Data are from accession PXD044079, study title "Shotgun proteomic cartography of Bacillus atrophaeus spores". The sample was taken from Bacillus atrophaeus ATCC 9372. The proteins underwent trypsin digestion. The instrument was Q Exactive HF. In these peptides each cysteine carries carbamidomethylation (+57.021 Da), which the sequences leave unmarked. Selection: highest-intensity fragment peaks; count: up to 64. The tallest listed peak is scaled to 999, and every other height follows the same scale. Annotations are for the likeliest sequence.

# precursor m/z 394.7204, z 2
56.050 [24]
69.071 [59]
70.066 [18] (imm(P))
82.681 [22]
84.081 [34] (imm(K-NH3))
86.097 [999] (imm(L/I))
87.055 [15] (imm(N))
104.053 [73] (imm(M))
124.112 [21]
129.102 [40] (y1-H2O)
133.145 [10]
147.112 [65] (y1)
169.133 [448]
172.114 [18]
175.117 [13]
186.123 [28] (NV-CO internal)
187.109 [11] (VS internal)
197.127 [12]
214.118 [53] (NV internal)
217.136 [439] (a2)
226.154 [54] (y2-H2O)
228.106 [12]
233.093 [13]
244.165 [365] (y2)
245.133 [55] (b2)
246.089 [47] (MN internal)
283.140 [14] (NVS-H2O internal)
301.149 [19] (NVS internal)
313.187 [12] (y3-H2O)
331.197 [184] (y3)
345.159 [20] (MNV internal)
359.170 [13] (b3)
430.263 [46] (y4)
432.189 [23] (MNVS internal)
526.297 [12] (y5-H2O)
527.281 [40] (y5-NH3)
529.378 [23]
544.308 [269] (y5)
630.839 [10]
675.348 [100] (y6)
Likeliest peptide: IMNVSPK [confident, 99%]
Monoisotopic mass: 787.4262 Da
Precursor mass error: +0.0 ppm
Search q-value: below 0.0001
Source protein: Transketolase (BATR1942_06975, A0ABM5LWU4)
Location: 45-51
Protein's organism: Bacillus atrophaeus